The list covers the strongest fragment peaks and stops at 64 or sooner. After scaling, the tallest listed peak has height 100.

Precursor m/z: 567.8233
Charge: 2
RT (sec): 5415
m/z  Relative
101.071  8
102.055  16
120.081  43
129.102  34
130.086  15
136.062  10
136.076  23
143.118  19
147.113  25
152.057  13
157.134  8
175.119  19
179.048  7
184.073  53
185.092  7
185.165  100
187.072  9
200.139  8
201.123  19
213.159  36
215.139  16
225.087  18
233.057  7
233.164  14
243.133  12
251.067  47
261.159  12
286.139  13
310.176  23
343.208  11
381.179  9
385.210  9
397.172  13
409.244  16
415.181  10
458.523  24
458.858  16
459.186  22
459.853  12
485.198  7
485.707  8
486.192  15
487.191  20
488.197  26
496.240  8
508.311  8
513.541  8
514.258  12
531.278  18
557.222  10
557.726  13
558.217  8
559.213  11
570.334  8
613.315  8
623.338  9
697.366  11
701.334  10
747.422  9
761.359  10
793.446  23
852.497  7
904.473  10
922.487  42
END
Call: VLEGLDVVYK
Chance of being right: 0.99
Could also be: none
Molecular formula: C53H87N11O16
Error: -1.0 ppm
Intensity explained: 38%
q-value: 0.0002
Species: Chlorella vulgaris
Observed mass: 1133.632 Da
Assignments:
mz,ion
102.055,imm. E
129.102,y1-H2O+
130.086,y1-NH3+
136.076,imm. Y
147.113,y1+
185.165,a2+
213.159,b2+
286.139,int GLD
310.176,y2+
385.210,int GLDV
409.244,y3+
415.181,int EGLD
508.311,y4+
623.338,y5+
793.446,y7+
904.473,y8-H2O+
922.487,y8+

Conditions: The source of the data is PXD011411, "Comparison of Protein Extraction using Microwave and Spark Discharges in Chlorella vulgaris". Sample from Chlorella vulgaris. The study compares protein extraction from the green alga Chlorella vulgaris by classical microwave treatment and by a self-developed spark discharge (plasma), and looks at protein modifications to judge which method is gentler. Proteins were recovered from the supernatant and the pellet, processed either directly after treatment or after 2 h incubation on ice. Sample conditions: material: whole cells; treatment: spark discharge; extract: pellet; time: directly processed. Protease: trypsin. Note that the data were acquired on Q Exactive with HCD fragmentation.